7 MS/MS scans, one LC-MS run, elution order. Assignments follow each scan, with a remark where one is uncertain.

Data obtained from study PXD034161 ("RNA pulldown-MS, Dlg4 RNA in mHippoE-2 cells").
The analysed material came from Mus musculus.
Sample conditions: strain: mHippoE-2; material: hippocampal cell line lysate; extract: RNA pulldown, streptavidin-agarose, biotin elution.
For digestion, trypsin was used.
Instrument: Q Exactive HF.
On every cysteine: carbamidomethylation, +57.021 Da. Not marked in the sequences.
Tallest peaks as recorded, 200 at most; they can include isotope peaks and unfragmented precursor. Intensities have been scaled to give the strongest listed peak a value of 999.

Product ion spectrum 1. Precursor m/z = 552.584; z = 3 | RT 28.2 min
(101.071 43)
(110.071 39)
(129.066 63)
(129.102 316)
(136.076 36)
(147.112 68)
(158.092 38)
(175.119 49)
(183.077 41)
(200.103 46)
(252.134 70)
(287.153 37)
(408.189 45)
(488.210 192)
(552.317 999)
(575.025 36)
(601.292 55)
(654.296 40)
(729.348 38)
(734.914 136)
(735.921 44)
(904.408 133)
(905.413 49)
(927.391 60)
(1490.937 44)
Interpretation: SREDIQGSEM[Oxidation]VTCK
Chance of being right: 90%
Close rivals: none
Peak identities:
m/z 101.071: Imm-Q
m/z 129.102: y1-H2O
m/z 147.112: y1
m/z 408.189: y3
m/z 488.210: b4
m/z 601.292: b5
m/z 654.296: y5
m/z 729.348: b6
m/z 927.391: y8

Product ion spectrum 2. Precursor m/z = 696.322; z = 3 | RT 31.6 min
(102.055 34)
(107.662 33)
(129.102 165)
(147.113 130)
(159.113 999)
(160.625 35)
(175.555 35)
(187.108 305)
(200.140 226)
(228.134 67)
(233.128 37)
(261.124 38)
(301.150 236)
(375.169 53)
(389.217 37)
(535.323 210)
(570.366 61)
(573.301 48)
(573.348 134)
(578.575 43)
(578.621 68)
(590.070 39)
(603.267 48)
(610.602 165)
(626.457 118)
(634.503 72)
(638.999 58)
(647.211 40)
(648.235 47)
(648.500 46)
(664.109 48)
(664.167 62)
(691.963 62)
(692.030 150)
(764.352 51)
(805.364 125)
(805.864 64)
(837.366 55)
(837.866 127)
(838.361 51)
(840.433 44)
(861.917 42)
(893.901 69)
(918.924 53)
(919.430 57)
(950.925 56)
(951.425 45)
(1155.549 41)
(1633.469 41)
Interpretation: SVNLM[Oxidation]EQNSNNSAM[Oxidation]PYKK
Chance of being right: 90%
Close rivals: none
Peak identities:
m/z 102.055: Imm-E
m/z 129.102: y1-H2O
m/z 147.113: y1
m/z 159.113: a2
m/z 187.108: b2
m/z 200.140: int NL-CO
m/z 228.134: int NL
m/z 233.128: int PY-CO
m/z 261.124: int PY
m/z 301.150: b3
m/z 375.169: int NLM[Oxidation]
m/z 389.217: int PYK
m/z 535.323: y4
m/z 805.364: y14-CH4SO++
m/z 805.864: y14-CH4SO++ M+1
m/z 837.366: y14++
m/z 840.433: y7
m/z 893.901: y15++
m/z 918.924: y16-CH4SO++
m/z 919.430: y16-CH4SO++ M+1
m/z 950.925: y16++
m/z 951.425: y16++ M+1
m/z 1155.549: y10

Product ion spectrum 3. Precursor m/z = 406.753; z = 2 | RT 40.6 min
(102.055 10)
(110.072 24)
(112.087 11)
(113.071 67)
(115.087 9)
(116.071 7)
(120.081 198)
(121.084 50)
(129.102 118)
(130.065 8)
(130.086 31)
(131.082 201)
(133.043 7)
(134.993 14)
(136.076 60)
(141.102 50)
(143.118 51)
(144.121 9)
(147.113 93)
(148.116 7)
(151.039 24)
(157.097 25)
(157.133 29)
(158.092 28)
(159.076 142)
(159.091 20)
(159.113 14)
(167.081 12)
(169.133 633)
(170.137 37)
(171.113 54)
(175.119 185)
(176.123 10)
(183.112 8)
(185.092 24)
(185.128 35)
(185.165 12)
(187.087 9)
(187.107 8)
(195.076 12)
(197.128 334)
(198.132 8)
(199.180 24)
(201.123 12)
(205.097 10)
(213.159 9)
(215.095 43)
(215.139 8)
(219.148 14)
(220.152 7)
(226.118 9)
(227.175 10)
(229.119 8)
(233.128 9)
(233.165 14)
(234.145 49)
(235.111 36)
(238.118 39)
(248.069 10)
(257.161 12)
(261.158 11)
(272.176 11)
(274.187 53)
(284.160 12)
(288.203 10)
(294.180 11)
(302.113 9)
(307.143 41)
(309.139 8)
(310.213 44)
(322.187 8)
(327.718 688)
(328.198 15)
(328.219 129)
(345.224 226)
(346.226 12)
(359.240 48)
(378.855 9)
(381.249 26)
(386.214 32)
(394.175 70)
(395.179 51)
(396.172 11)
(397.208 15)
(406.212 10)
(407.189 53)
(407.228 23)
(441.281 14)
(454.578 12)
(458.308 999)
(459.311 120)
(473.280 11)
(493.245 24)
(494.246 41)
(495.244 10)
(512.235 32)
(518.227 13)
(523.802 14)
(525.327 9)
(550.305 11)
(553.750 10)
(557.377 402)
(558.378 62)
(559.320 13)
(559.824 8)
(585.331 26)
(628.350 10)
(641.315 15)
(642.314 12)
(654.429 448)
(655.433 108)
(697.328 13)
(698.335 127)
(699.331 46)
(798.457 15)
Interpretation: ASPVLAVR
Chance of being right: 99%
Close rivals: none
Peak identities:
m/z 112.087: Imm-R-NH3
m/z 131.082: a2
m/z 143.118: int AV-CO
m/z 144.121: int AV-CO M+1
m/z 157.097: int SP-CO
m/z 157.133: int LA-CO
m/z 158.092: y1-NH3
m/z 159.076: b2
m/z 167.081: int SP-H2O
m/z 169.133: int PV-CO
m/z 170.137: int PV-CO M+1
m/z 171.113: int AV
m/z 175.119: y1
m/z 176.123: y1 M+1
m/z 185.092: int SP
m/z 185.128: int LA
m/z 185.165: int VL-CO
m/z 197.128: int PV
m/z 198.132: int PV M+1
m/z 213.159: int VL
m/z 238.118: b3-H2O
m/z 257.161: y2-NH3
m/z 274.187: y2
m/z 284.160: int SPV
m/z 310.213: int PVL
m/z 327.718: y6++
m/z 328.198: y3-NH3
m/z 328.219: y6++ M+1
m/z 345.224: y3
m/z 346.226: y3 M+1
m/z 381.249: int PVLA
m/z 441.281: y4-NH3
m/z 458.308: y4
m/z 459.311: y4 M+1
m/z 557.377: y5
m/z 558.378: y5 M+1
m/z 654.429: y6
m/z 655.433: y6 M+1

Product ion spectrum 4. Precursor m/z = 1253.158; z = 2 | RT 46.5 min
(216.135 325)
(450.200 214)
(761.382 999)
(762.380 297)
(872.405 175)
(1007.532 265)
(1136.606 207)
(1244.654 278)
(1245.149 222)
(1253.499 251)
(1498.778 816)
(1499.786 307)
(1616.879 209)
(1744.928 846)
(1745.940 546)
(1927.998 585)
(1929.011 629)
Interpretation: AYGASKPFGKPAGTGLLQPSGGTQSK
Chance of being right: 60%
Close rivals: another sequence or form (confidence 40%)
Peak identities:
m/z 216.135: y2-H2O
m/z 450.200: b5
m/z 761.382: y8
m/z 762.380: y8 M+1
m/z 872.405: y9-NH3
m/z 1007.532: b10
m/z 1136.606: b24++
m/z 1244.654: prec-NH3++
m/z 1245.149: prec-NH3++ M+1
m/z 1498.778: y16
m/z 1499.786: y16 M+1
m/z 1616.879: b17
m/z 1744.928: b18
m/z 1745.940: b18 M+1
m/z 1927.998: y20
m/z 1929.011: y20 M+1

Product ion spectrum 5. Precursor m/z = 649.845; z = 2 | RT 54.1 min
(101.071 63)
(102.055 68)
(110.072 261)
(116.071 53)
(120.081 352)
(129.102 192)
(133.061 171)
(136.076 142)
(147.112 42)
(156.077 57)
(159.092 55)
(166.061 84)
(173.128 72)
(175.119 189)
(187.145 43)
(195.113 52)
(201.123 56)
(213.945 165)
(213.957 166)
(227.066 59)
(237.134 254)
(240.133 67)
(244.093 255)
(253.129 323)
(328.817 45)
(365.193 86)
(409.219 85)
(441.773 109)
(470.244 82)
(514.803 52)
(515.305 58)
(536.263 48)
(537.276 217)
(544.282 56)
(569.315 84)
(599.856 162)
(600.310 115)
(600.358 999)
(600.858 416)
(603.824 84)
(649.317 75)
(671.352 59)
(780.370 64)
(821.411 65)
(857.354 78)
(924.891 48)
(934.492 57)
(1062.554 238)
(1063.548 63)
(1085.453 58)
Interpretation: VHQLAEEFGLR
Chance of being right: 99%
Close rivals: none
Peak identities:
m/z 101.071: Imm-Q
m/z 102.055: Imm-E
m/z 110.072: Imm-H
m/z 120.081: Imm-F
m/z 175.119: y1
m/z 237.134: b2
m/z 365.193: b3
m/z 600.310: y10++
m/z 821.411: y7
m/z 934.492: y8
m/z 1062.554: y9
m/z 1063.548: y9 M+1

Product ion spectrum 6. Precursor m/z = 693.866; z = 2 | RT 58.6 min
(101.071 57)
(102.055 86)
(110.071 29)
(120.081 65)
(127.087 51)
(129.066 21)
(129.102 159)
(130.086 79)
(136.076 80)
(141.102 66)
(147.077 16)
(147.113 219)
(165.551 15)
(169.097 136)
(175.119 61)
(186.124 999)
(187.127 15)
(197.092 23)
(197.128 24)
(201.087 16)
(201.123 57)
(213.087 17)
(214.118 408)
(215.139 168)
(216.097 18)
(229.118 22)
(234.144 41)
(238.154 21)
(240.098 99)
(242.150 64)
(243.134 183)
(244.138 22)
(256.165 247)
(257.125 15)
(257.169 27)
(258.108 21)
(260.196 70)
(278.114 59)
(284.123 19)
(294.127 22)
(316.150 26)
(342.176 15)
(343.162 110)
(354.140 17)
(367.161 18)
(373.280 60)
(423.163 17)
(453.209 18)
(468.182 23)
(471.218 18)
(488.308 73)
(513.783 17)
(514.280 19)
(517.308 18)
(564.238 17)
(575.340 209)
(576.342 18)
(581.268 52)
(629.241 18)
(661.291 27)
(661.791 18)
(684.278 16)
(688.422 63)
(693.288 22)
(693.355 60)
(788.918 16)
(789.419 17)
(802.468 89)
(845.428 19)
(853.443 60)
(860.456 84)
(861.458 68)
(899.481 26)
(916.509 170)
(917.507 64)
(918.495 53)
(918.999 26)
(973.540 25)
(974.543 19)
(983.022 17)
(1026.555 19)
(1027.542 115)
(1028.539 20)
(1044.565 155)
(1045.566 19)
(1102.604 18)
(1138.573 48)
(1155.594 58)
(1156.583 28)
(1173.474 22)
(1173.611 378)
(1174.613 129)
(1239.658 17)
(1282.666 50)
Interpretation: NVEQNNLSDLIK
Chance of being right: 99%
Close rivals: none
Peak identities:
m/z 101.071: Imm-Q
m/z 102.055: Imm-E
m/z 129.102: y1-H2O
m/z 130.086: y1-NH3
m/z 147.113: y1
m/z 186.124: a2
m/z 187.127: a2 M+1
m/z 197.092: b2-NH3
m/z 201.123: int LS
m/z 214.118: b2
m/z 229.118: int VE
m/z 240.098: int EQ-H2O
m/z 258.108: int EQ
m/z 260.196: y2
m/z 316.150: int LSD
m/z 342.176: int NNL
m/z 343.162: b3
m/z 373.280: y3
m/z 453.209: b4-H2O
m/z 471.218: b4
m/z 488.308: y4
m/z 513.783: y9-H2O++
m/z 514.280: y9-NH3++
m/z 575.340: y5
m/z 576.342: y5 M+1
m/z 688.422: y6
m/z 802.468: y7
m/z 899.481: y8-NH3
m/z 916.509: y8
m/z 917.507: y8 M+1
m/z 1026.555: y9-H2O
m/z 1027.542: y9-NH3
m/z 1028.539: y9-NH3 M+1
m/z 1044.565: y9
m/z 1045.566: y9 M+1
m/z 1155.594: y10-H2O
m/z 1156.583: y10-NH3
m/z 1173.611: y10
m/z 1174.613: y10 M+1

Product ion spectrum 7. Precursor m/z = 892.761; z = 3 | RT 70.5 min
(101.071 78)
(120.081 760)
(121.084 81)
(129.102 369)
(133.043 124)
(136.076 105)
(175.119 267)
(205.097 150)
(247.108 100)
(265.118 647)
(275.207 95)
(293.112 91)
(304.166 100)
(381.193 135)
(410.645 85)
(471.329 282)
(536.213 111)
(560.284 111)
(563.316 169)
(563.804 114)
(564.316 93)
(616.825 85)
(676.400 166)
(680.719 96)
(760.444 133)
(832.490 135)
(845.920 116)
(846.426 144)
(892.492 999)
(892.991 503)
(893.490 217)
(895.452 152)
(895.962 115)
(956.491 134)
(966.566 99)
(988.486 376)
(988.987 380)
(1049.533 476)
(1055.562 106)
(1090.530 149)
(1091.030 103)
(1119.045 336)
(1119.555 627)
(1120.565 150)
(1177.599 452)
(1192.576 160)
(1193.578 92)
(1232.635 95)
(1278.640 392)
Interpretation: EYFGGFGEVESIELPM[Oxidation]DNKTNKR
Chance of being right: 90%
Close rivals: none
Peak identities:
m/z 120.081: Imm-F
m/z 121.084: Imm-F M+1
m/z 136.076: Imm-Y
m/z 175.119: y1
m/z 205.097: int FG
m/z 265.118: a2
m/z 293.112: b2
m/z 536.213: b5-H2O
m/z 560.284: y9++
m/z 616.825: y10++
m/z 760.444: y6
m/z 845.920: y14++
m/z 846.426: y14++ M+1
m/z 895.452: y15++
m/z 956.491: y17-CH4SO++
m/z 988.486: y17++
m/z 988.987: y17++ M+1
m/z 1090.530: y19++
m/z 1091.030: y19++ M+1
m/z 1119.045: y20++
m/z 1119.555: y9
m/z 1120.565: y9 M+1
m/z 1192.576: y21++
m/z 1232.635: y10